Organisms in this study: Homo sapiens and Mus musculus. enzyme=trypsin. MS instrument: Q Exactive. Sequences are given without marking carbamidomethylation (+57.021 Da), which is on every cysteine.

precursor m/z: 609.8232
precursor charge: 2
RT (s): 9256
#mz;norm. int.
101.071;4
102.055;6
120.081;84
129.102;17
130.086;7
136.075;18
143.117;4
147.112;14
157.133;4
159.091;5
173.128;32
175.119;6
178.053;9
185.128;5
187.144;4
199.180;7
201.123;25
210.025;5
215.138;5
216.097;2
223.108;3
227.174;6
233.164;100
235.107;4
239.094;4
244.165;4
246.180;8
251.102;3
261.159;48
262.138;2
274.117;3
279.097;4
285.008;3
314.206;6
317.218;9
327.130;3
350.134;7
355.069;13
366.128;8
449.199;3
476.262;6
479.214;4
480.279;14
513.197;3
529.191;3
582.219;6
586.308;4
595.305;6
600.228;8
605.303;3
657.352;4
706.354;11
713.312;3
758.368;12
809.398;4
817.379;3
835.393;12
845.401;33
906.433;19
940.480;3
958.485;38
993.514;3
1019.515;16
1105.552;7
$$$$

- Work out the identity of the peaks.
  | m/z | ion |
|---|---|
| 120.081 | imm F |
| 129.102 | y1-H2O |
| 130.086 | y1-NH3 |
| 136.075 | imm Y |
| 147.112 | y1 |
| 173.128 | internal LS-CO |
| 201.123 | internal LS |
| 223.108 | internal SY-CO |
| 233.164 | a2 |
| 235.107 | internal YA |
| 246.180 | y2 |
| 251.102 | internal SY |
| 261.159 | b2 |
| 279.097 | internal YD |
| 317.218 | y3 |
| 350.134 | internal DYA |
| 366.128 | internal SYD |
| 449.199 | internal DYAV |
| 479.214 | internal LSYD |
| 480.279 | y4 |
| 513.197 | internal YDYA |
| 529.191 | internal SYDY |
| 595.305 | y5 |
| 758.368 | y6 |
| 845.401 | y7 |
| 940.480 | y8-H2O |
| 958.485 | y8 |
| 1105.552 | y9 |

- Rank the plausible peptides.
  * LFLSYDYAVK (99%)

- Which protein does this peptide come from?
  Prenylcysteine oxidase 1 (PCYOX1, Q9UHG3, Homo sapiens), residues 421 to 430.